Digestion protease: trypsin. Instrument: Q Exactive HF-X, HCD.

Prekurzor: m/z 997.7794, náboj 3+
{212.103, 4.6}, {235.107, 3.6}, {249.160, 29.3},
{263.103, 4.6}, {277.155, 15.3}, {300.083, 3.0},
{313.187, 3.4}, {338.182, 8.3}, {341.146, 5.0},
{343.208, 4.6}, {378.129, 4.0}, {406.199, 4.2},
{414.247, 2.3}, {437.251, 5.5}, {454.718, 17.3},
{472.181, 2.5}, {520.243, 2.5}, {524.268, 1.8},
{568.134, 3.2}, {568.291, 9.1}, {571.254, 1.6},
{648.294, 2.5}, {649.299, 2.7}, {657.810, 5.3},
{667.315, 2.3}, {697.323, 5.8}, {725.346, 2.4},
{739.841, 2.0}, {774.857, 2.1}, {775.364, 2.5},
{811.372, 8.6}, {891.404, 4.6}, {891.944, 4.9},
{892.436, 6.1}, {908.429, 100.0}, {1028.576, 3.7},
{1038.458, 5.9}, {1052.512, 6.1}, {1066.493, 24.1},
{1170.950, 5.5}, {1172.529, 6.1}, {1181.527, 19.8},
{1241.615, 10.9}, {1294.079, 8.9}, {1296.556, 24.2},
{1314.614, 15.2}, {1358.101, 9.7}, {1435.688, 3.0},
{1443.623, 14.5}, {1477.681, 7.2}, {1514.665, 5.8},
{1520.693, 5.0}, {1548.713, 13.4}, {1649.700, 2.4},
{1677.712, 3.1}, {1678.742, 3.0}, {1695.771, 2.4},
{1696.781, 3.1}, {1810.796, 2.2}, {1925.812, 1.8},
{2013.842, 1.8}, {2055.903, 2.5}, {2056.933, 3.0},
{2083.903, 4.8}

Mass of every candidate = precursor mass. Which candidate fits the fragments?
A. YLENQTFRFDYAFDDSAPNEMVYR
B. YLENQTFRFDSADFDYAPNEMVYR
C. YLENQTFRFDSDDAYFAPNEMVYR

Pick A, YLENQTFRFDYAFDDSAPNEMVYR. In terms of matched b and y ions, the counts are 29 for A, 18 for B and 18 for C.

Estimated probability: 0.99
Peak assignments:
y2: 338.182
y3: 437.251
y4: 568.291
y5: 697.323
y6: 811.372
y7: 908.429
y7++: 454.718
y9: 1066.493
y10: 1181.527
y11: 1296.556
y12: 1443.623
y13: 1514.665
y14: 1677.712
y19++: 1172.529
y22++: 1358.101
b2: 277.155
b3: 406.199
b4: 520.243
b5: 648.294
b8: 1052.512
b10: 1314.614
b10++: 657.810
b11: 1477.681
b12: 1548.713
b12++: 774.857
b13: 1695.771
b14: 1810.796
b15: 1925.812
b17: 2083.903
y7-NH3: 891.404
b10-NH3++: 649.299
b13-NH3: 1678.742
a2: 249.160
a17: 2055.903
int(PN): 212.103
int(YA): 235.107
int(FD): 263.103
int(PNE): 341.146
int(FDD): 378.129
int(PNEMV): 571.254
b12++ 13C: 775.364
b13 13C: 1696.781